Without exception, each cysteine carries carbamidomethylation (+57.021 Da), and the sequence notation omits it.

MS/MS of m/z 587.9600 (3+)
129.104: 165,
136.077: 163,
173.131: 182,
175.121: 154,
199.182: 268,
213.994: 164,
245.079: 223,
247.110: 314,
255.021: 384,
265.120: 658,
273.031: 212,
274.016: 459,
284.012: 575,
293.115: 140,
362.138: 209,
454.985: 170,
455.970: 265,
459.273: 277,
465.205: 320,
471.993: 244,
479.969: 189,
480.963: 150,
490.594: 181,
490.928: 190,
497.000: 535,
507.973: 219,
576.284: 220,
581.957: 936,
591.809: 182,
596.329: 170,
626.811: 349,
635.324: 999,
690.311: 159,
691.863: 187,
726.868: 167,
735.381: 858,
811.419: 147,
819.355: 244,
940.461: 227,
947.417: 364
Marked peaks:
mz,ion
175.121,y1
459.273,y4
596.329,y5
811.419,y7
940.461,y8
591.809,y10 2+
635.324,y11 2+
691.863,y12 2+
735.381,y13 2+
490.594,y13 3+
293.115,b2
626.811,y11-NH3 2+
726.868,y13-NH3 2+
362.138,b3-H2O
265.120,a2
581.957,precursor-H2O 3+
136.077,immonium Y
490.928,y13 3+ isotope
Interpretation: EYSISNKENTHNGLR, 99%
Theoretical neutral mass: 1760.8442 Da; Matched intensity: 51%; Cleavages seen: 9 of 14; Species: Homo sapiens; Observed mass: 1760.858 Da

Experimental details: The biological source of the sample is Homo sapiens. The sample was digested using trypsin. These are HCD spectra.